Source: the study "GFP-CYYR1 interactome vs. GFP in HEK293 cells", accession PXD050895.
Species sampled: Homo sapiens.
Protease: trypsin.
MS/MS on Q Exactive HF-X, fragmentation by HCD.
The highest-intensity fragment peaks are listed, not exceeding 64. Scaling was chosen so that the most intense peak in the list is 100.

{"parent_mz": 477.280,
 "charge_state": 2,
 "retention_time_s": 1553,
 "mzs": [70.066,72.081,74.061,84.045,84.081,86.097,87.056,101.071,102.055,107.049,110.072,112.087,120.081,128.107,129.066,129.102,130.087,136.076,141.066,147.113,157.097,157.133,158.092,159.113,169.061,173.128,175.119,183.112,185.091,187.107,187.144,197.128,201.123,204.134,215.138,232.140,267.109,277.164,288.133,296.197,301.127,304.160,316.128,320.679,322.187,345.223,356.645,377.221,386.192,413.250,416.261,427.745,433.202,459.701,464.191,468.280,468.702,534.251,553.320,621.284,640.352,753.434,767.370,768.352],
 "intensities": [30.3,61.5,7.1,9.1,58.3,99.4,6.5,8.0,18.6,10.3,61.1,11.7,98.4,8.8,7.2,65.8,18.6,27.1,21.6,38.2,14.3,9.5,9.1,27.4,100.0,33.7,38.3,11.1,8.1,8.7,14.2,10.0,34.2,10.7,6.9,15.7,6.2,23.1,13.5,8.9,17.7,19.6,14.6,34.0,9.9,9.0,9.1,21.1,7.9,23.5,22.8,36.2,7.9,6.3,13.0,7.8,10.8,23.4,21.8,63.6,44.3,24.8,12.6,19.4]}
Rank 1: VTISHAIGR (prob. 99%)
Modifications: none
Monoisotopic mass: 952.5454 Da
Backbone bonds with an ion: 8 of 8
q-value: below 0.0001
Source protein: RNA pseudouridylate synthase domain-containing protein 1 (RPUSD1, Q9UJJ7)
Location: 112-120
Measured neutral mass: 952.545 Da
Annotated peaks: 175.119 (y1); 232.140 (y2); 345.223 (y3); 416.261 (y4); 553.320 (y5); 277.164 (y5++); 640.352 (y6); 320.679 (y6++); 753.434 (y7); 377.221 (y7++); 427.745 (y8++); 201.123 (b2); 158.092 (y1-NH3); 183.112 (b2-H2O); 296.197 (b3-H2O); 173.128 (a2); 322.187 (HAI internal); 72.081 (imm V); 74.061 (imm T); 86.097 (imm L/I); 110.072 (imm H); 112.087 (imm R-NH3)